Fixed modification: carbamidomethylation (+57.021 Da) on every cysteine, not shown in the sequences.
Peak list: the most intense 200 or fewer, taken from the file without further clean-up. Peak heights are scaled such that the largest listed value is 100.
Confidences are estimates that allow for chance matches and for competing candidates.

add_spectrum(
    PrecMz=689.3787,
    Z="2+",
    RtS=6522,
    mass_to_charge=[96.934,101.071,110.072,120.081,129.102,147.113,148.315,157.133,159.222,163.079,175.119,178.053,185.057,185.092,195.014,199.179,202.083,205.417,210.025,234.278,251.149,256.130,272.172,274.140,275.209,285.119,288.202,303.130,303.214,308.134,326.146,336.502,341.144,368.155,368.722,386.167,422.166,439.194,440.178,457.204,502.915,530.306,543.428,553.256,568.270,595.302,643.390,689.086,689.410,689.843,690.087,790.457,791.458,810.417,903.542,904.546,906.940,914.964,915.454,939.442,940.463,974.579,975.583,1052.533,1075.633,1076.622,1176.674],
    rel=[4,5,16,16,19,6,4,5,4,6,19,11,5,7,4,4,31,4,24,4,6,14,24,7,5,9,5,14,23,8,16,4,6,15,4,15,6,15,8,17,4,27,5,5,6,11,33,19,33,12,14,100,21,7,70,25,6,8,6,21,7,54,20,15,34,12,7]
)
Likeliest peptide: SNTTAIFINQIR (85%); SNTTALFINQIR (15%)
PTMs: none; Elemental formula: C60H100N18O19; Theoretical neutral mass: 1376.7412 Da; Precursor mass error: +1.2 ppm; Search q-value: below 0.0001; Precursor neutral mass: 1376.743 Da; Order taken from the database: S1-N2, N9-Q10
Marked peaks, assuming the first:
790.457  y(6)
903.542  y(7)
974.579  y(8)
1075.633  y(9)
643.390  y(5)
202.083  b(2)
530.306  y(4)
904.546  y(7) isotope
791.458  y(6) isotope
975.583  y(8) isotope
175.119  y(1)
457.204  b(5)-H2O
120.081  Imm-F
386.167  b(4)-H2O
256.130  TTA-H2O internal
303.130  b(3)
285.119  b(3)-H2O
1176.674  y(10)
274.140  TTA internal
288.202  y(2)
101.071  Imm-Q
185.057  b(2)-NH3

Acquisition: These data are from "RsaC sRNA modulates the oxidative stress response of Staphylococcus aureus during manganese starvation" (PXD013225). The sample originates from Staphylococcus aureus. Digestion was done with trypsin.